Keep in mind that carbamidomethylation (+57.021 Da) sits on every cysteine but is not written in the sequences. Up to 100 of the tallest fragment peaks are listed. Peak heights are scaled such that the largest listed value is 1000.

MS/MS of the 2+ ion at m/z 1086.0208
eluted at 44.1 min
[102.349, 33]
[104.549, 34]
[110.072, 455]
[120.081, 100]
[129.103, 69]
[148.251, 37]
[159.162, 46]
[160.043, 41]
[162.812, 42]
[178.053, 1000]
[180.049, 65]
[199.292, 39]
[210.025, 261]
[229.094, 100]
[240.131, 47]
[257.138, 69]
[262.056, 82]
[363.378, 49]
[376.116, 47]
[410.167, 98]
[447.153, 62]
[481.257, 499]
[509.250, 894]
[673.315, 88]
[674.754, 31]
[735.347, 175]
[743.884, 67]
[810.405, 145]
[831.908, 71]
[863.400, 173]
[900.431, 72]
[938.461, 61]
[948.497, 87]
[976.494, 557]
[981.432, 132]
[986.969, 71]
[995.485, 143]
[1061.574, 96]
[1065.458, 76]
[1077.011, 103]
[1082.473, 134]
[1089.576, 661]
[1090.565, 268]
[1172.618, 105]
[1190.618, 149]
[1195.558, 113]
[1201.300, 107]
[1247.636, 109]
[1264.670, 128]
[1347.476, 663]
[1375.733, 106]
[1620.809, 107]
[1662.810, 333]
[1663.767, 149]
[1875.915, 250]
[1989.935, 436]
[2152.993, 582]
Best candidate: [Gln->pyro-Glu]-QLFHPEQLITGKEDAANNY
Estimated probability: 75%
Next best: [Gln->pyro-Glu]-QIFHPEQLITGKEDAANNY, 20%
The sequence fits with Ile and with Leu.
Neutral mass: 2170.027 Da
Marked peaks, taking the likeliest candidate: y3 at 410.167, y9 at 981.432, y10 at 1082.473, y11 at 1195.558, y15 at 1662.810, y15(2+) at 831.908, y16(2+) at 900.431, b4 at 509.250, b6 at 735.347, b7 at 863.400, b8 at 976.494, b9 at 1089.576, b10 at 1190.618, b11 at 1247.636, b12 at 1375.733, b14(2+) at 810.405, b17 at 1875.915, b17(2+) at 938.461, b18 at 1989.935, b18(2+) at 995.485, y10-NH3 at 1065.458, b10-H2O at 1172.618, b13-H2O(2+) at 743.884, b18-NH3(2+) at 986.969, a4 at 481.257, a8 at 948.497, a9 at 1061.574, p-H2O(2+) at 1077.011, NN internal at 229.094, Imm-H at 110.072, Imm-F at 120.081

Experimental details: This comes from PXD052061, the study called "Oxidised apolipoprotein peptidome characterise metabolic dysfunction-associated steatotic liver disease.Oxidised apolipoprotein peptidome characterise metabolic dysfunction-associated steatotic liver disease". The sample was prepared from Homo sapiens. Sample conditions: material: serum. The peptides under study were measured in the absence of a protease digestion step. Data were collected on Q Exactive.